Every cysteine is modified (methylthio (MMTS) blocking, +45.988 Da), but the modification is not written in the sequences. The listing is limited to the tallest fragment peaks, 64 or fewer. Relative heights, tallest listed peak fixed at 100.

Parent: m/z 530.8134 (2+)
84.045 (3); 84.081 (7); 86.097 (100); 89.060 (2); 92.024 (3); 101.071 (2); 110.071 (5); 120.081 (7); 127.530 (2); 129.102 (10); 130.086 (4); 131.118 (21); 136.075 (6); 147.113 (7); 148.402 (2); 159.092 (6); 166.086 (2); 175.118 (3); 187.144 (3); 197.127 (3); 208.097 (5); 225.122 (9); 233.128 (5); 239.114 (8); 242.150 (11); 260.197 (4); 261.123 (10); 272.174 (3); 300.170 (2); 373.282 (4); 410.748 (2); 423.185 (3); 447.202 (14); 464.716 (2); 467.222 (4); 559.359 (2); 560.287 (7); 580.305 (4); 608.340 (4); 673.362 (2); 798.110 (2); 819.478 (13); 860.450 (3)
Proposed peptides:
- IQPYWIIK: 0.99
Molecular formula: C54H81N11O11; Precursor error: +0.5 ppm; Backbone bonds with an ion: 5 of 7; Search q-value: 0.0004; Protein match: Cysteine proteinase CG12163 (LOC103509189, A0A1S4EBS6); Location: 225-232; Protein's organism: Diaphorina citri; Order taken from the database: I1-Q2, P3-Y4
Fragment matches: Imm-L/I (86.097), int(PYW) (447.202), y6 (819.478), b2 (242.150), int(PY) (261.123), y1-H2O (129.102), b2-NH3 (225.122), y1 (147.113), Imm-K-NH3 (84.081), int(PYWI) (560.287), Imm-Y (136.075), Imm-W (159.092), int(PY-CO) (233.128), y2 (260.197), y1-NH3 (130.086), y3 (373.282), Imm-Q-NH3 (84.045), int(WI-CO) (272.174), int(WI) (300.170), y4 (559.359), Imm-Q (101.071)

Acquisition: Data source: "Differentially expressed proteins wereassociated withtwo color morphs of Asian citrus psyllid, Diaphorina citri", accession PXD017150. Organism: Diaphorina citri. Digestion protease: trypsin. Which instrument? Q Exactive.